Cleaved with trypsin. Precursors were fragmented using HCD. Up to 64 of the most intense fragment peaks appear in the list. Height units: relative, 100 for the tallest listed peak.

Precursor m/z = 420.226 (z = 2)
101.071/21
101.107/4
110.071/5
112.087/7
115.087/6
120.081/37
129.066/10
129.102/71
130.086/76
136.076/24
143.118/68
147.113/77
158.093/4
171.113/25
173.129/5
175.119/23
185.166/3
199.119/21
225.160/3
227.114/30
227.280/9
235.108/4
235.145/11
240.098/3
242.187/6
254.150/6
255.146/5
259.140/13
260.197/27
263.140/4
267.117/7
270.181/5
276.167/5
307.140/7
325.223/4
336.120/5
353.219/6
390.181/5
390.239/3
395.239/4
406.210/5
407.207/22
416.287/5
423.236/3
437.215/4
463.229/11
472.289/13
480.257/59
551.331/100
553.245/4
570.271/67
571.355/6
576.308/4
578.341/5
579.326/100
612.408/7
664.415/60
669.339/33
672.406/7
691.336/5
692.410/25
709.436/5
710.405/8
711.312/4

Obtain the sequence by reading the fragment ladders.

The 2+ precursor at m/z 420.226 corresponds to a neutral mass of 838.437 Da.

Stepping through the y ions from the C-terminus, beginning from water plus a proton (19.018):
y1 175.119: +156.101 = R
y2 276.167: +101.048 = T
y3 407.207: +131.040 = M
y4 570.271: +163.064 = Y
y5 669.339: +99.068 = V
The gap from the last y ion to the whole peptide (MH+) is 170.11, which corresponds to tentatively A + V, or G + L/I, order unknown

Reading the b ions from the N-terminus, with a proton (1.007) as the start:
b2 171.113: +170.106 = tentatively A + V, or G + L/I, order unknown
b3 270.181: +99.068 = V

What the steps support is <gap 170.106>VYMTR; they leave the rest open.

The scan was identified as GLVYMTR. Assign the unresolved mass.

GL weighs 170.106, for the gap of 170.106.
Total: 838.437 Da calculated, 838.437 Da from the precursor.

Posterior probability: 95%
Marked peaks:
175.119: y_1
276.167: y_2
407.207: y_3
570.271: y_4
669.339: y_5
171.113: b_2
270.181: b_3
158.093: y_1-NH3
259.140: y_2-NH3
390.181: y_3-NH3
553.245: y_4-NH3
143.118: a_2
242.187: a_3
112.087: imm. R-NH3
136.076: imm. Y